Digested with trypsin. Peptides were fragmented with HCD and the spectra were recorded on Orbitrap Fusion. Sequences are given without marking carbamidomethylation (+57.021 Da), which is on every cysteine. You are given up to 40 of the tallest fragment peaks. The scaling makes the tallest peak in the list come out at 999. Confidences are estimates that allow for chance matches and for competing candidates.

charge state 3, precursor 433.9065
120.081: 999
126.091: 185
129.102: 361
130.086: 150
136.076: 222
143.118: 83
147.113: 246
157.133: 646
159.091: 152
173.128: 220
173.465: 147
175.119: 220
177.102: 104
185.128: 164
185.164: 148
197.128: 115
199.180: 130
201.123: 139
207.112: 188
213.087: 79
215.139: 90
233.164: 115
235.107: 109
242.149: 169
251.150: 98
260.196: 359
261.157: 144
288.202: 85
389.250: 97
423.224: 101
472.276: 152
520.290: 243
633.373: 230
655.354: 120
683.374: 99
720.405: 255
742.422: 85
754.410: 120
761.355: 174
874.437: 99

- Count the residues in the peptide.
  Number of residues: 12.

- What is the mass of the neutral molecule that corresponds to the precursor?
  The neutral mass is 1298.698 Da, from (m/z − 1.00728) × 3.

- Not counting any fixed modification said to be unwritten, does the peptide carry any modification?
  No reportable modification.

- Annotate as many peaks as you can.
  147.113  y1
261.157  y2
761.355  y6
874.437  y7
185.128  b2
242.149  b3
129.102  y1-H2O
130.086  y1-NH3
157.133  a2
136.076  immonium Y

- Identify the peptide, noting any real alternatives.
  ALGALLAHYENK [confident]

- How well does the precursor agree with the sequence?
  Since the calculated m/z is 433.9067, the error works out to -0.5 ppm.